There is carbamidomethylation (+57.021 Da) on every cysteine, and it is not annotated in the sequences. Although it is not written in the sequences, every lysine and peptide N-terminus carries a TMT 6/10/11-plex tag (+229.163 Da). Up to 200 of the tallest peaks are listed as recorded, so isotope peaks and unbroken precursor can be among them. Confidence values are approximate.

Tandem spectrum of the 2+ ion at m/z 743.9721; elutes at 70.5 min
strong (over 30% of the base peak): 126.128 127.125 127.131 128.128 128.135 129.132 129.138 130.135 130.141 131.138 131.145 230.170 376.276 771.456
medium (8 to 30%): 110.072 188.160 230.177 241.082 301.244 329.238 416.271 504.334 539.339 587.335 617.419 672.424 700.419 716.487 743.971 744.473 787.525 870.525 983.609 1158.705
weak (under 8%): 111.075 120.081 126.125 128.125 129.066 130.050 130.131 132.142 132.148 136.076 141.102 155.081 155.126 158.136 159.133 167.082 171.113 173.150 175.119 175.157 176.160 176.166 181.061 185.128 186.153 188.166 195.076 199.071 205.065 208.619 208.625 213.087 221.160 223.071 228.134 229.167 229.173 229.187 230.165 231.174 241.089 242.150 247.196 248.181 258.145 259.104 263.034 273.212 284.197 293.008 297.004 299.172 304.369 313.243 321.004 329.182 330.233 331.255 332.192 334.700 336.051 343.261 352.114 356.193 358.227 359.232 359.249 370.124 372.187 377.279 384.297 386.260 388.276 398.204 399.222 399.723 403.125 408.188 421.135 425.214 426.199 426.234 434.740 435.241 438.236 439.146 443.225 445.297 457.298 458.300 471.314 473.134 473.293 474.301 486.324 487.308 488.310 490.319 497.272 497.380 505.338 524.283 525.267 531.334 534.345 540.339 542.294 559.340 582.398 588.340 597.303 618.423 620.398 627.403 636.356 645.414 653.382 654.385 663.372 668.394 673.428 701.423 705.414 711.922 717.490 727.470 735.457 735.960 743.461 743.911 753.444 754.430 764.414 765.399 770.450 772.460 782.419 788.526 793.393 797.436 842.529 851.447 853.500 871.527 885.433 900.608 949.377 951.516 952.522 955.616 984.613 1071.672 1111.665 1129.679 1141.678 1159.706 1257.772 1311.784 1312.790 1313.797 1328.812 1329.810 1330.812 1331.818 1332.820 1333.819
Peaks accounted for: 376.276 (y1) | 504.334 (y2) | 617.419 (y3) | 716.487 (y4) | 787.525 (y5) | 900.608 (y6) | 1071.672 (y8) | 1158.705 (y9) | 329.238 (b1) | 416.271 (b2) | 473.293 (b3) | 587.335 (b4) | 700.419 (b5) | 771.456 (b6) | 870.525 (b7) | 983.609 (b8) | 1111.665 (b9) | 359.249 (y1-NH3) | 486.324 (y2-H2O) | 487.308 (y2-NH3) | 1141.678 (y9-NH3) | 753.444 (b6-H2O) | 754.430 (b6-NH3) | 853.500 (b7-NH3) | 301.244 (a1) | 388.276 (a2) | 445.297 (a3) | 559.340 (a4) | 672.424 (a5) | 743.461 (a6) | 842.529 (a7) | 955.616 (a8) | 735.457 (prec-NH3++) | 743.971 (prec++) | 171.113 (internal AV) | 185.128 (internal LA) | 228.134 (internal NL) | 242.150 (internal IQ) | 259.104 (internal SGN) | 284.197 (internal LAV) | 299.172 (internal NLA) | 356.193 (internal GNLA) | 372.187 (internal SGNL) | 230.170 (cleaved tag) | 126.125 (reporter) | 126.128 (reporter) | 127.125 (reporter) | 127.131 (reporter) | 128.125 (reporter) | 128.128 (reporter) | 128.135 (reporter) | 129.132 (reporter) | 129.138 (reporter) | 130.131 (reporter) | 130.135 (reporter) | 130.141 (reporter) | 131.138 (reporter) | 131.145 (reporter) | 132.142 (reporter iso1) | 132.148 (reporter iso1) | 231.174 (cleaved tag iso1) | 377.279 (y1 iso1) | 474.301 (b3 iso1) | 488.310 (y2-NH3 iso1) | 505.338 (y2 iso1) | 588.340 (b4 iso1) | 618.423 (y3 iso1) | 673.428 (a5 iso1) | 701.423 (b5 iso1) | 717.490 (y4 iso1) | 735.960 (prec-NH3++ iso1) | 744.473 (prec++ iso1) | 772.460 (b6 iso1) | 788.526 (y5 iso1) | 871.527 (b7 iso1) | 984.613 (b8 iso1) | 1159.706 (y9 iso1)
Assignment: VSGNLAVIQK
Match confidence: firm, 99%
Modifications: only the fixed ones; Formula: C61[13C]8H121N15[15N]2O18; Mass error: +0.8 ppm; Intensity explained: 78%; Bonds covered: 9 of 9; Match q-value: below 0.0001; Protein match: Rho GTPase-activating protein 12 (ARHGAP12, Q8IWW6); Residues whose order the peaks leave open: none

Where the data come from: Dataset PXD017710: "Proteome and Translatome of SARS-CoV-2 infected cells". The analysed material came from Homo sapiens. Recorded for this sample: run type: fraction series; material: cells; fraction: 7. Protease: trypsin. Acquisition: HCD on Q Exactive HF.